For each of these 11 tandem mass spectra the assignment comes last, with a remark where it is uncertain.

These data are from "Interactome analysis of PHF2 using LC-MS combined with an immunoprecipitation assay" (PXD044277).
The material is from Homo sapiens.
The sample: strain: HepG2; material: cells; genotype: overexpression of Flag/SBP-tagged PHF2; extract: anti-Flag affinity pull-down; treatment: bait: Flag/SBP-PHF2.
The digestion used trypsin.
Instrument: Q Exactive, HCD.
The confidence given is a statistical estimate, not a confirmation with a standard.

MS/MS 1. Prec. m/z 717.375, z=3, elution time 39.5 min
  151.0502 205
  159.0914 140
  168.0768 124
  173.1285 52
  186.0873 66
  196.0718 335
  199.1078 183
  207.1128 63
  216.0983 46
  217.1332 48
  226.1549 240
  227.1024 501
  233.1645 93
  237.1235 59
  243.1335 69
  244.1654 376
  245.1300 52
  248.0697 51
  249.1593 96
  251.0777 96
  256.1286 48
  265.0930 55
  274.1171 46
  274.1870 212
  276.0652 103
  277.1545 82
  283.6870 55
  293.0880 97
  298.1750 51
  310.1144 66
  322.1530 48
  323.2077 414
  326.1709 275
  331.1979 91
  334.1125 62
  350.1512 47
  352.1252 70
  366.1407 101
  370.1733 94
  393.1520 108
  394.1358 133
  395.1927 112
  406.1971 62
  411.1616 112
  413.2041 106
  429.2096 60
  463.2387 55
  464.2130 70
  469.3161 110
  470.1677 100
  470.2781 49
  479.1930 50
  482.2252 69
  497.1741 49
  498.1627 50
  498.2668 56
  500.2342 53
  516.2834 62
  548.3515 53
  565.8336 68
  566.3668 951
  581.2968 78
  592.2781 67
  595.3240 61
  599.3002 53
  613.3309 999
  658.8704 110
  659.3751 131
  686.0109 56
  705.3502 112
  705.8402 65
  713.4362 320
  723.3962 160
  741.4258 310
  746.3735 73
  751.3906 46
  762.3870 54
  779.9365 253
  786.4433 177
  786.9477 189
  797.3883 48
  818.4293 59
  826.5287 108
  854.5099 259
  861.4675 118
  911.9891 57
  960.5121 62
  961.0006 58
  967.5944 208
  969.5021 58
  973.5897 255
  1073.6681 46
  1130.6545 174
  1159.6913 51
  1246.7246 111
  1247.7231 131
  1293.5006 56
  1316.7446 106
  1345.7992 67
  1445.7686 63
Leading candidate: LSAELLLGQLN[+0.9840]AEHAEADVR
Match probability: 30%
Other contenders: LSAELLLGQ[+0.9840]LNAEHAEADVR - 5%
Interpreted peaks (best match):
- a2, 173.1285
- a3, 244.1654
- y2, 274.1870
- y6-NH3 2+, 322.1530
- y13 2+, 705.8402
- y14 2+, 762.3870
- y7, 797.3883

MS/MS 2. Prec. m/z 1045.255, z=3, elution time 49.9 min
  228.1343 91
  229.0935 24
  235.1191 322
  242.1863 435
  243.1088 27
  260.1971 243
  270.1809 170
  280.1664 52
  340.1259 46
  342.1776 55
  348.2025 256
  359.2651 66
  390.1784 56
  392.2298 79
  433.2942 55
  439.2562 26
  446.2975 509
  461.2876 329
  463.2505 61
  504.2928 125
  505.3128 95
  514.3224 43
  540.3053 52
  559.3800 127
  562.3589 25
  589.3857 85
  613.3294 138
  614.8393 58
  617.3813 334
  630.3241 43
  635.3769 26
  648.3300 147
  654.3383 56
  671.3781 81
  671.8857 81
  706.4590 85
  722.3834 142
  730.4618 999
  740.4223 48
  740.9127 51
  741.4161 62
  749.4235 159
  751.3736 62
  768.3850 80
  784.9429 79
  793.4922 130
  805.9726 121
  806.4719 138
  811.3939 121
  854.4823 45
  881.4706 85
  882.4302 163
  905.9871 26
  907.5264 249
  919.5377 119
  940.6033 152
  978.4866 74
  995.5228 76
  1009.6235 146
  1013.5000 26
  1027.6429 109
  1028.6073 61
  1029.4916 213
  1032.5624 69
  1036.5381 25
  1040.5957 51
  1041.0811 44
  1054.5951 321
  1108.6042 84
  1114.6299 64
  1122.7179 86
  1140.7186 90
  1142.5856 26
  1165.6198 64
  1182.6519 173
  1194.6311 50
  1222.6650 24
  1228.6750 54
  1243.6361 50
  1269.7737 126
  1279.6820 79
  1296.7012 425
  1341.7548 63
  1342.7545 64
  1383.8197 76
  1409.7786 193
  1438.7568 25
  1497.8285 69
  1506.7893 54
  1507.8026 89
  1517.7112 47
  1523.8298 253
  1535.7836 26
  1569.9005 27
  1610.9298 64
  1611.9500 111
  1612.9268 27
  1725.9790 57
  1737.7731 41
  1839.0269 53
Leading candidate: [+57.0215]-VLPHLIPLSIENNLNLNQFNSFISVIK
Match probability: 45%
Other contenders: VLPH[+57.0215]LIPLSIENNLNLNQFNSFISVIK - 20%
Interpreted peaks (best match):
- internal-NL, 228.1343
- internal-NN, 229.0935
- internal-PH, 235.1191
- a2, 242.1863
- internal-NQ, 243.1088
- y2, 260.1971
- b2, 270.1809
- internal-NNL, 342.1776
- internal-LPH, 348.2025
- y3, 359.2651
- internal-NQF, 390.1784
- y4, 446.2975
- internal-LPHL, 461.2876
- b4, 504.2928
- b9-H2O 2+, 505.3128
- b9 2+, 514.3224
- internal-PLSIE, 540.3053
- y5, 559.3800
- a5, 589.3857
- b5, 617.3813
- b11 2+, 635.3769
- y6, 706.4590
- b6, 730.4618
- b13-H2O 2+, 740.4223
- b13-NH3 2+, 740.9127
- b13-NH3 2+ iso1, 741.4161
- b13 2+, 749.4235
- y7, 793.4922
- b14 2+, 805.9726
- b14 2+ iso1, 806.4719
- b15-NH3 2+, 854.4823
- y8, 907.5264
- b16 2+, 919.5377
- b8, 940.6033
- b9-H2O, 1009.6235
- b9, 1027.6429
- b18 2+, 1040.5957
- y9, 1054.5951
- b10-H2O, 1122.7179
- b10, 1140.7186
- y10-NH3, 1165.6198
- y10, 1182.6519
- b11, 1269.7737
- y11-NH3, 1279.6820
- y11, 1296.7012
- b12, 1383.8197
- y12, 1409.7786
- b13, 1497.8285
- y13-NH3, 1506.7893
- y13-NH3 iso1, 1507.8026
- y13, 1523.8298
- b14, 1610.9298

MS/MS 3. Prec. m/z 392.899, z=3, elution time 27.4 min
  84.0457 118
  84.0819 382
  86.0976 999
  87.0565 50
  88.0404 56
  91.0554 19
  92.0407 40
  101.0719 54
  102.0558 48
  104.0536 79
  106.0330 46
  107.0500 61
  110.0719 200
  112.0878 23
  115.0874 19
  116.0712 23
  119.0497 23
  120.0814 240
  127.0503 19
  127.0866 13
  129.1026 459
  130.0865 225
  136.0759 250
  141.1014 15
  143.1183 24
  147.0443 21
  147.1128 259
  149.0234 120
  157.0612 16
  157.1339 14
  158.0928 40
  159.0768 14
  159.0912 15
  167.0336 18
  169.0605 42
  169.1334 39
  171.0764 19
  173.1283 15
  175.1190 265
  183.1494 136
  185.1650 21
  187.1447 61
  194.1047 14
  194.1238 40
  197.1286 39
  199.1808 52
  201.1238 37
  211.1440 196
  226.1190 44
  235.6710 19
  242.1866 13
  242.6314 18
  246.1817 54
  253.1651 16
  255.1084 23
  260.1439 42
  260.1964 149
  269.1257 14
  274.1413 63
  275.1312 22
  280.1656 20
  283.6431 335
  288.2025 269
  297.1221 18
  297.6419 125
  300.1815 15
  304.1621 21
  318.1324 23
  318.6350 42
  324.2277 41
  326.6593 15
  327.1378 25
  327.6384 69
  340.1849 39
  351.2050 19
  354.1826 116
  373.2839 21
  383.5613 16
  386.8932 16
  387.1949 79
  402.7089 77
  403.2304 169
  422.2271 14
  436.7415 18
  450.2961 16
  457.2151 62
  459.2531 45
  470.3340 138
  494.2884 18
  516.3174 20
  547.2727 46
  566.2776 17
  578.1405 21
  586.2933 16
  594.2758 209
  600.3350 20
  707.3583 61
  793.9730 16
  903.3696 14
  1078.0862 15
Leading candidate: DRQH[+57.0215]LPLIK
Match probability: 20%
Other contenders: D[+57.0215]RQHLPLIK - 20%; [+57.0215]-DRQHLPLIK - 5%
Interpreted peaks (best match):
- immonium Q-NH3, 84.0457
- immonium K-NH3, 84.0819
- immonium L/I, 86.0976
- a1, 88.0404
- immonium Q, 101.0719
- immonium H, 110.0719
- immonium R-NH3, 112.0878
- y1-H2O, 129.1026
- y1-NH3, 130.0865
- y1, 147.1128
- y3 2+, 187.1447
- y4 2+, 235.6710
- y2-H2O, 242.1866
- b2-NH3, 255.1084
- y2, 260.1964
- b4 2+, 297.6419
- internal-LPL, 324.2277
- b5 2+, 354.1826
- y3, 373.2839
- precursor-H2O 3+, 386.8932
- b6 2+, 402.7089
- b7 2+, 459.2531
- y4, 470.3340
- a4, 566.2776
- b4, 594.2758
- b5, 707.3583

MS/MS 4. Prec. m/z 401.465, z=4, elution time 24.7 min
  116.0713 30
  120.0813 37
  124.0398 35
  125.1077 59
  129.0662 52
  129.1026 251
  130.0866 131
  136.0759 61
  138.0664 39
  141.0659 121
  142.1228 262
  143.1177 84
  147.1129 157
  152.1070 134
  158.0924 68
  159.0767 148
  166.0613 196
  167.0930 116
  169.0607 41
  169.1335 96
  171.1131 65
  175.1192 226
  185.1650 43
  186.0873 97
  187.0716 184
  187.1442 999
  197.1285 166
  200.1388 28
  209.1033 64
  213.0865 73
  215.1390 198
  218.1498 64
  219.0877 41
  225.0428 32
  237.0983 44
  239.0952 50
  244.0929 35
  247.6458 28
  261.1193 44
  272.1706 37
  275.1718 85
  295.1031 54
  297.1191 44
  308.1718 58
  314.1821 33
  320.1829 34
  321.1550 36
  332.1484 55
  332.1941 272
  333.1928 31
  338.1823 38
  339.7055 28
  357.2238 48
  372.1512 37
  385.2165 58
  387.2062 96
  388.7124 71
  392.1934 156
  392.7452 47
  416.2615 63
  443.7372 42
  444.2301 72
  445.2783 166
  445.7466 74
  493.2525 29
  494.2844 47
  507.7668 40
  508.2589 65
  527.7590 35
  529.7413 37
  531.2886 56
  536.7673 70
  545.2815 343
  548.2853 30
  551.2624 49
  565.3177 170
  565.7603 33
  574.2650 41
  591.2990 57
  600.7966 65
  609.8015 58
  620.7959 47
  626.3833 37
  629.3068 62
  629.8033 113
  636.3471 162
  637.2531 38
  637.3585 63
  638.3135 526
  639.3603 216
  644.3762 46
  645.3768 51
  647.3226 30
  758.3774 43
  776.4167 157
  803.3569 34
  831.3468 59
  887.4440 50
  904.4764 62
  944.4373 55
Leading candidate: LTIGEGQQHH[+57.0215]LGGAK
Match probability: 90%
Other contenders: none close
Molecular formula: C68H111N23O22; Protein: Fibrinogen gamma chain (FGG, P02679); Position in protein: 418-432
Interpreted peaks:
- internal-GA, 129.0662
- y1-H2O, 129.1026
- y1-NH3, 130.0866
- internal-IG-CO, 143.1177
- y1, 147.1129
- internal-GQ-CO, 158.0924
- internal-GE-CO, 159.0767
- internal-GE-H2O, 169.0607
- internal-IG, 171.1131
- internal-GQ, 186.0873
- internal-GE, 187.0716
- a2, 187.1442
- b2-H2O, 197.1285
- y2-H2O, 200.1388
- b2, 215.1390
- y2, 218.1498
- internal-GEG, 244.0929
- y3, 275.1718
- internal-H[+57.0215]L, 308.1718
- y4-H2O, 314.1821
- y6 2+, 320.1829
- internal-HH[+57.0215], 332.1484
- y4, 332.1941
- internal-GEGQ, 372.1512
- y7 2+, 388.7124
- y8-NH3 2+, 444.2301
- y5, 445.2783
- y9-NH3 2+, 508.2589
- y10-NH3 2+, 536.7673
- y10 2+, 545.2815
- y11-H2O 2+, 600.7966
- y11 2+, 609.8015
- y12-H2O 2+, 629.3068
- y12-NH3 2+, 629.8033
- y12 2+, 638.3135
- y6, 639.3603
- y7, 776.4167
- y8-NH3, 887.4440
- y8, 904.4764

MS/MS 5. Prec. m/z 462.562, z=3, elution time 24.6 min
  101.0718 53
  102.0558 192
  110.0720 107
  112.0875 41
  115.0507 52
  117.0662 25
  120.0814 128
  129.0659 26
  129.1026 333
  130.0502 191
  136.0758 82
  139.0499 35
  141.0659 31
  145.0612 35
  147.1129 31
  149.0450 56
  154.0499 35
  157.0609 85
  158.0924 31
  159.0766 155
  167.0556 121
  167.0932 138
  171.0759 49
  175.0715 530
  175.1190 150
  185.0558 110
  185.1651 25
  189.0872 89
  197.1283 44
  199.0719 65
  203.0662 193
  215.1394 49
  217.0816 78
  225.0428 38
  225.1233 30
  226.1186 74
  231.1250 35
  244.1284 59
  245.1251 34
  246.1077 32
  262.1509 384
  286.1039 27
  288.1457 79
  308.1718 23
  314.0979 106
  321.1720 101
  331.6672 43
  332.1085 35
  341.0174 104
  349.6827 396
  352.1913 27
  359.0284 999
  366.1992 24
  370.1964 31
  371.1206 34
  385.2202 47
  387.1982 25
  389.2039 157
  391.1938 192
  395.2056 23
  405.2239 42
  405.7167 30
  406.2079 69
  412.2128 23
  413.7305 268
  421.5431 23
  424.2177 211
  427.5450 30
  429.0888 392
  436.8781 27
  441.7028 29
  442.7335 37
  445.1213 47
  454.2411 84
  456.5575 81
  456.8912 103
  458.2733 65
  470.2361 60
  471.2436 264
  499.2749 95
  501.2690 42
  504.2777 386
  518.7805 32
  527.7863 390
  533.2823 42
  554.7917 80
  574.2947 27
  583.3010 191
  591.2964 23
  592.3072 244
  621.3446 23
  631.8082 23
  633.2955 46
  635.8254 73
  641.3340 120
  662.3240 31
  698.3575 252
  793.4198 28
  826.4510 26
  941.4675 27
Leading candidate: DSELDKH[+57.0215]LESR
Match probability: 70%
Other contenders: none close
Interpreted peaks:
- immonium E, 102.0558
- immonium H, 110.0720
- immonium R-NH3, 112.0875
- y1-NH3, 158.0924
- a2, 175.0715
- y1, 175.1190
- b2-H2O, 185.0558
- internal-SE-CO, 189.0872
- internal-SE-H2O, 199.0719
- b2, 203.0662
- internal-SE, 217.0816
- y4-NH3 2+, 244.1284
- y2-NH3, 245.1251
- y2, 262.1509
- internal-H[+57.0215]L, 308.1718
- b3-H2O, 314.0979
- b3, 332.1085
- y5 2+, 349.6827
- y8 3+, 352.1913
- y3, 391.1938
- y9 3+, 395.2056
- y6 2+, 413.7305
- y10 3+, 424.2177
- b7 2+, 441.7028
- precursor-H2O 3+, 456.5575
- precursor-H2O 3+ iso1, 456.8912
- y7 2+, 471.2436
- y4, 504.2777
- y8-H2O 2+, 518.7805
- y8 2+, 527.7863
- y9-H2O 2+, 583.3010
- y9 2+, 592.3072
- y10 2+, 635.8254
- y5, 698.3575
- y6, 826.4510

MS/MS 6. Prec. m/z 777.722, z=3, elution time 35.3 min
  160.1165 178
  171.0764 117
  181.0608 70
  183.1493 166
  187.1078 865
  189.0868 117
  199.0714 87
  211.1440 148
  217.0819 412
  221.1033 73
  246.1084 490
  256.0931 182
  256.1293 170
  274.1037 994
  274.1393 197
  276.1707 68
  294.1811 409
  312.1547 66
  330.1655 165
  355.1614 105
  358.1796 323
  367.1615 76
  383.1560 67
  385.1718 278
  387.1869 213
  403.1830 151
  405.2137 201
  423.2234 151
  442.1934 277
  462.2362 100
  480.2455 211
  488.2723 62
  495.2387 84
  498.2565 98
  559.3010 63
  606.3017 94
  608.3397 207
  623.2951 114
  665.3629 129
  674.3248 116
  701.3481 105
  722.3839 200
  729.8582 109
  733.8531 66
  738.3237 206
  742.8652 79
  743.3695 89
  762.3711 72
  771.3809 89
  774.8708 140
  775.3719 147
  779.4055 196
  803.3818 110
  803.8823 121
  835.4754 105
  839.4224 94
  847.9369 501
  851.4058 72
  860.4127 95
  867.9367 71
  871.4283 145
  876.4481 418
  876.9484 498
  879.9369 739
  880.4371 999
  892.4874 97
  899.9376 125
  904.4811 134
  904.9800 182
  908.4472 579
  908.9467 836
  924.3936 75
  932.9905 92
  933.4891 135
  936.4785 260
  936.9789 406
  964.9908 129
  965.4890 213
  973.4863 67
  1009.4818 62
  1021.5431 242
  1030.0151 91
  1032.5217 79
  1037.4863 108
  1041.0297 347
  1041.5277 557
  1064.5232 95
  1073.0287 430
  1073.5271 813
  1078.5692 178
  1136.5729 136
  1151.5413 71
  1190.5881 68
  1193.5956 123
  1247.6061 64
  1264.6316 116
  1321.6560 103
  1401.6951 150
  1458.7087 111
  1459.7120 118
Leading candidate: unidentified

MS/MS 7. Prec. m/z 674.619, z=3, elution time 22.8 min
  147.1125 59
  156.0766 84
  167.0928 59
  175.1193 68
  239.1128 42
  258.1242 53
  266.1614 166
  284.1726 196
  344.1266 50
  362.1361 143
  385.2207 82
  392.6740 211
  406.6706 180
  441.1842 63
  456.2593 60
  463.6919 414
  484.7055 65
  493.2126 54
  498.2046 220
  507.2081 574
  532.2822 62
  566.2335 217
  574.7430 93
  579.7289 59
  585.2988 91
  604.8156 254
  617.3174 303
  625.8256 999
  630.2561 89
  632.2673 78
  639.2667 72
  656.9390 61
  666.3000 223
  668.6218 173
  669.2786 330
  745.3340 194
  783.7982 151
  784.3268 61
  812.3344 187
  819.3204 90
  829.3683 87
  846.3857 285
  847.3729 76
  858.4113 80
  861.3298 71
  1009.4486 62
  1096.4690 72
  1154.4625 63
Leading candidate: D[-18.0106]EYERHNSYTC[+57.0215]EATHK
Match probability: 70%
Other contenders: DE[-18.0106]YERHNSYTC[+57.0215]EATHK - 10%; DEYE[-18.0106]RHNSYTC[+57.0215]EATHK - 10%
Interpreted peaks (best match):
- y1, 147.1125
- internal-TH, 239.1128
- y2-H2O, 266.1614
- y2, 284.1726
- a3, 362.1361
- y3, 385.2207
- b6 2+, 406.6706
- y4, 456.2593
- b7 2+, 463.6919
- b8-H2O 2+, 498.2046
- b8 2+, 507.2081
- b9-H2O 2+, 579.7289
- y5, 585.2988
- b10-H2O 2+, 630.2561
- b10 2+, 639.2667
- precursor-H2O 3+, 668.6218
- y6, 745.3340
- b12 2+, 783.7982
- b6, 812.3344
- b13 2+, 819.3204
- y7, 846.3857
- b14-NH3 2+, 861.3298
- y8, 1009.4486
- y9, 1096.4690

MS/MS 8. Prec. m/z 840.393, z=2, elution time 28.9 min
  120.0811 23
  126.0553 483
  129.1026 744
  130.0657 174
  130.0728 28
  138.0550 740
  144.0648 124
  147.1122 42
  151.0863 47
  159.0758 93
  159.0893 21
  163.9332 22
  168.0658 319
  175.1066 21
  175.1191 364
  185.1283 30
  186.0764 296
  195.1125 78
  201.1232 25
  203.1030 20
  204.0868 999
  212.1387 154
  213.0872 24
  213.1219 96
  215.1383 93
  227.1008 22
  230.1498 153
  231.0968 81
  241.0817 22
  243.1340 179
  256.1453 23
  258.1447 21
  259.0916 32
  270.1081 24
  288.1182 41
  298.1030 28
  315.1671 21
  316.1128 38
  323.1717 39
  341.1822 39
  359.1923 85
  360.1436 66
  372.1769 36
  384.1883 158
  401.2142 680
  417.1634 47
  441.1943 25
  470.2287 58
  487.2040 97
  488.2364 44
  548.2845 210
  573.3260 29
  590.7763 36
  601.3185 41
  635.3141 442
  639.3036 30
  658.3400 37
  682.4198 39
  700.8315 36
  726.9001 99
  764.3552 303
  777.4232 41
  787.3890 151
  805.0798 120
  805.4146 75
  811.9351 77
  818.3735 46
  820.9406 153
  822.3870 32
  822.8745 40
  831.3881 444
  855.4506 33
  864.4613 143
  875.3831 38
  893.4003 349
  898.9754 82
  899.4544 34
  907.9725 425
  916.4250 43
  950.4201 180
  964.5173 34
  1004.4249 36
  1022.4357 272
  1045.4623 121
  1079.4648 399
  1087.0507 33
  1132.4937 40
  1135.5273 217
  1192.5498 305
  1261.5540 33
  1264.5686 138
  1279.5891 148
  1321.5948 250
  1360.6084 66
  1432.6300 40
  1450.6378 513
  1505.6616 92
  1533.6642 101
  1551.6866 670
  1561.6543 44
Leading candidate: KTEELE[+57.0215]EESFPER
Match probability: 75%
Other contenders: none close
Interpreted peaks:
- immonium F, 120.0811
- y1, 175.1191
- internal-TE-CO, 203.1030
- b2-H2O, 212.1387
- internal-TE-H2O, 213.0872
- b2-NH3, 213.1219
- internal-EL-CO, 215.1383
- internal-PE, 227.1008
- b2, 230.1498
- internal-TE, 231.0968
- internal-EE-H2O, 241.0817
- internal-EL, 243.1340
- internal-EE, 259.0916
- internal-E[+57.0215]E-CO, 288.1182
- internal-E[+57.0215]E-H2O, 298.1030
- internal-E[+57.0215]E, 316.1128
- b3-H2O, 341.1822
- b3, 359.1923
- internal-EEL, 372.1769
- y3-NH3, 384.1883
- y3, 401.2142
- b4-H2O, 470.2287
- b4, 488.2364
- y4, 548.2845
- a5, 573.3260
- b5, 601.3185
- y5, 635.3141
- y6, 764.3552
- b6, 787.3890
- precursor-H2O 2+, 831.3881
- y7-H2O, 875.3831
- y7, 893.4003
- b7, 916.4250
- b8, 1045.4623
- y8, 1079.4648
- b9, 1132.4937
- y9, 1192.5498
- b10-H2O, 1261.5540
- y10, 1321.5948
- y11-H2O, 1432.6300
- y11, 1450.6378
- b12, 1505.6616
- y12-H2O, 1533.6642
- y12, 1551.6866

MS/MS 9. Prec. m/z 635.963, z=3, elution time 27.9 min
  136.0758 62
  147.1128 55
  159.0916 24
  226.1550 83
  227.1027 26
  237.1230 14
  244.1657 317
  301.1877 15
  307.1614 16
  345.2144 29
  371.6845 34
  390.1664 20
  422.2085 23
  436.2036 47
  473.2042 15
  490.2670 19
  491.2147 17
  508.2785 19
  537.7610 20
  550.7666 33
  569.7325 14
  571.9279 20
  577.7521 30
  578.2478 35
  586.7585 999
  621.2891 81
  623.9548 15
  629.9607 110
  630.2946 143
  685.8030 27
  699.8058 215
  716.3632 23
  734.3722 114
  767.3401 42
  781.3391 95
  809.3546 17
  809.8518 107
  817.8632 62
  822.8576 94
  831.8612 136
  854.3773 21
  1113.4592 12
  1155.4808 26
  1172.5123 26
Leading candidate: [+57.0215]-RNREEEWDPEYTPK
Match probability: 35%
Other contenders: RNRE[+57.0215]EEWDPEYTPK - 30%; RNREE[+57.0215]EWDPEYTPK - 5%
Interpreted peaks (best match):
- immonium Y, 136.0758
- y1, 147.1128
- immonium W, 159.0916
- y2-H2O, 226.1550
- internal-PE, 227.1027
- y2, 244.1657
- b4 2+, 307.1614
- y3, 345.2144
- b5 2+, 371.6845
- internal-PEY, 390.1664
- b6 2+, 436.2036
- y4-H2O, 490.2670
- internal-PEYT, 491.2147
- y4, 508.2785
- b8-H2O 2+, 577.7521
- b8-NH3 2+, 578.2478
- b8 2+, 586.7585
- precursor-H2O 3+, 629.9607
- precursor-NH3 3+, 630.2946
- b10 2+, 699.8058
- y6-H2O, 716.3632
- y6, 734.3722
- b11 2+, 781.3391
- b12-H2O 2+, 822.8576
- b12 2+, 831.8612
- b6-NH3, 854.3773
- b8-NH3, 1155.4808
- b8, 1172.5123

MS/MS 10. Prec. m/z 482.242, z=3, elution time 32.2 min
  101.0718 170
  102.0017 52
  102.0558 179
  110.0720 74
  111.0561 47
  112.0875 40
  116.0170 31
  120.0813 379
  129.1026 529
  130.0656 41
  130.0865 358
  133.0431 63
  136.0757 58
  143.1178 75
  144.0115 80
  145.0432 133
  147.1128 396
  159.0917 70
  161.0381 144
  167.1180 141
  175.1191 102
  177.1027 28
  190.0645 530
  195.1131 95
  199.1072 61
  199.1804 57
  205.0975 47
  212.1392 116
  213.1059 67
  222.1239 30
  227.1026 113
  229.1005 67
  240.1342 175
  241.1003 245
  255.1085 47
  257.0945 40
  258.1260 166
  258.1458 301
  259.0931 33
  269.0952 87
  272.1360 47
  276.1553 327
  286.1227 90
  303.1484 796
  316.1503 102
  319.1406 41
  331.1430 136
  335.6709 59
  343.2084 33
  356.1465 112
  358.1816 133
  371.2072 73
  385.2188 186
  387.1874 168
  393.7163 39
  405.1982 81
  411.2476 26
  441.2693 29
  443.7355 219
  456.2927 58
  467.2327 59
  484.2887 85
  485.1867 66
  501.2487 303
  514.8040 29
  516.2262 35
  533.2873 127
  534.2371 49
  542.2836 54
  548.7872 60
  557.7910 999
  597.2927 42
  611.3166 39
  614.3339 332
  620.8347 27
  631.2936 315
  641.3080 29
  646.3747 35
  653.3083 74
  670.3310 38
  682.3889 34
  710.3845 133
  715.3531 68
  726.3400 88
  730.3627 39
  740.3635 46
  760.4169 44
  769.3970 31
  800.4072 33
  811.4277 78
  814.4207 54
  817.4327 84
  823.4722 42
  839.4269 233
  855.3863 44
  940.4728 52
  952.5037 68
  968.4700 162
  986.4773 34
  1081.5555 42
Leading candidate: [+57.0215]-C[+57.0215]LLDRVPEEEK
Match probability: 75%
Other contenders: none close
Interpreted peaks:
- immonium E, 102.0558
- immonium R-NH3, 112.0875
- y1-H2O, 129.1026
- y2-NH3 2+, 130.0656
- y1-NH3, 130.0865
- immonium C(cam), 133.0431
- y1, 147.1128
- a1, 190.0645
- internal-PE-CO, 199.1072
- internal-PE, 227.1026
- y2-H2O, 258.1458
- internal-EE, 259.0931
- internal-DR, 272.1360
- y2, 276.1553
- a2, 303.1484
- y5 2+, 316.1503
- b2, 331.1430
- internal-PEE, 356.1465
- b5 2+, 358.1816
- internal-LDR, 385.2188
- y3-H2O, 387.1874
- y3, 405.1982
- y7 2+, 443.7355
- internal-LDRV, 484.2887
- internal-PEEE, 485.1867
- y8 2+, 501.2487
- y4-H2O, 516.2262
- y4, 534.2371
- y9-H2O 2+, 548.7872
- y9 2+, 557.7910
- y10 2+, 614.3339
- y5, 631.2936
- b5, 715.3531
- y6, 730.3627
- b6, 814.4207

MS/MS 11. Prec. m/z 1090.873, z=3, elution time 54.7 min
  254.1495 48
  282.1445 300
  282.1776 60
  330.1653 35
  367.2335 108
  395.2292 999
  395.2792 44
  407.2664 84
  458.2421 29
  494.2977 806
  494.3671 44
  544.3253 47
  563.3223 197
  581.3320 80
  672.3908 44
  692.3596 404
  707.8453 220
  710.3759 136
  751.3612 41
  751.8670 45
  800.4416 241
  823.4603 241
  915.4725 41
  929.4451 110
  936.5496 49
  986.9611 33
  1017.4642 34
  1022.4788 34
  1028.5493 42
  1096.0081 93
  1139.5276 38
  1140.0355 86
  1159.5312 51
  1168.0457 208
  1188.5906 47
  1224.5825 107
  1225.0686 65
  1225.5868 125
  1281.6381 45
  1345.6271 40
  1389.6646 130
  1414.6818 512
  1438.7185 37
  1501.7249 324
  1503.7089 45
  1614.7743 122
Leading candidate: AD[-18.0106]IIVSELLGSFADNELSPEC[+57.0215]LDGAQHFLK
Match probability: 85%
Other contenders: none close
Molecular formula: C145H224N36O48S; Protein: Protein arginine N-methyltransferase 5 (PRMT5, O14744); Position in protein: 429-458
Interpreted peaks:
- a3, 254.1495
- b3, 282.1445
- internal-SEL, 330.1653
- a4, 367.2335
- b4, 395.2292
- y3, 407.2664
- y8 2+, 458.2421
- b5, 494.2977
- y4, 544.3253
- b6-H2O, 563.3223
- b6, 581.3320
- y5, 672.3908
- b7-H2O, 692.3596
- y12 2+, 707.8453
- b7, 710.3759
- y13 2+, 751.3612
- y13 2+ iso1, 751.8670
- y7, 800.4416
- b8, 823.4603
- y8, 915.4725
- y16 2+, 929.4451
- b9, 936.5496
- y17 2+, 986.9611
- y18 2+, 1022.4788
- y9, 1028.5493
- y19 2+, 1096.0081
- y20 2+, 1139.5276
- y20 2+ iso1, 1140.0355
- y21-NH3 2+, 1159.5312
- y21 2+, 1168.0457
- y10, 1188.5906
- y22 2+, 1224.5825
- y24 2+, 1345.6271
- y12, 1414.6818
- y26 2+, 1438.7185
- y13, 1501.7249